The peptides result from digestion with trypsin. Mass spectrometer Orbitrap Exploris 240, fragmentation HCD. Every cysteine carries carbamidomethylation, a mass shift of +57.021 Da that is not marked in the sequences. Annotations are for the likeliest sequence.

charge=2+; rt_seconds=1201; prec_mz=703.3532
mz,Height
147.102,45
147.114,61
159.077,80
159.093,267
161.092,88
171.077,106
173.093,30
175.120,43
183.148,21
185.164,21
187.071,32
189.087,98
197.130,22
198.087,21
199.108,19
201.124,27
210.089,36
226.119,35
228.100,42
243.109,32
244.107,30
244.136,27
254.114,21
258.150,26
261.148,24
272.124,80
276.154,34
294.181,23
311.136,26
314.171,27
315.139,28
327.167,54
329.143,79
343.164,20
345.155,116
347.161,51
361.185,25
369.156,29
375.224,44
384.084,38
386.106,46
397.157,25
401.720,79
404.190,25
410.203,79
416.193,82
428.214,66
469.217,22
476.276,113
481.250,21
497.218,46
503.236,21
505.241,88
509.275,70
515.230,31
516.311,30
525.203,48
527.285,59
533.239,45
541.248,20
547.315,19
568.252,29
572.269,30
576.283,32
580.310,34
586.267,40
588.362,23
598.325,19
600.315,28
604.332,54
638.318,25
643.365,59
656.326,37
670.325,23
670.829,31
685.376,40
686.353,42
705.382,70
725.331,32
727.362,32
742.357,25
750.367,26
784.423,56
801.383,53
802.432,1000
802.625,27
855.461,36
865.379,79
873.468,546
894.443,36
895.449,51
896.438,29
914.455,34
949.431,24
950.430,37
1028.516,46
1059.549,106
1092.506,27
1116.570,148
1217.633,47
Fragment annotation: {"147.114": "y1 +K", "276.154": "y2 +E", "375.224": "y3 +V", "476.276": "y4 +T", "547.315": "y5 +A", "604.332": "y6 +G", "705.382": "y7 +T", "802.432": "y8 +P", "401.720": "y8 2+", "873.468": "y9 +A", "1059.549": "y10 +W", "1116.570": "y11 +G", "1217.633": "y12 +T", "189.087": "b2 +TS", "347.161": "b4 +TG", "533.239": "b5 +W", "258.150": "y2-H2O", "784.423": "y8-H2O", "855.461": "y9-H2O", "600.315": "y12-H2O 2+", "171.077": "b2-H2O", "272.124": "b3-H2O", "329.143": "b4-H2O", "515.230": "b5-H2O", "586.267": "b6-H2O", "161.092": "a2", "505.241": "a5", "159.077": "internal-TG", "173.093": "internal-AT", "199.108": "internal-PT", "201.124": "internal-TV", "244.107": "internal-GW", "327.167": "internal-APTG", "345.155": "internal-TGW", "416.193": "internal-TGWA", "428.214": "internal-PTGAT", "527.285": "internal-PTGATV", "159.093": "immonium W"}
Call: TSTGWAPTGATVEK
Confidence: 0.99
Mods: none
Cleavages seen: 12 of 13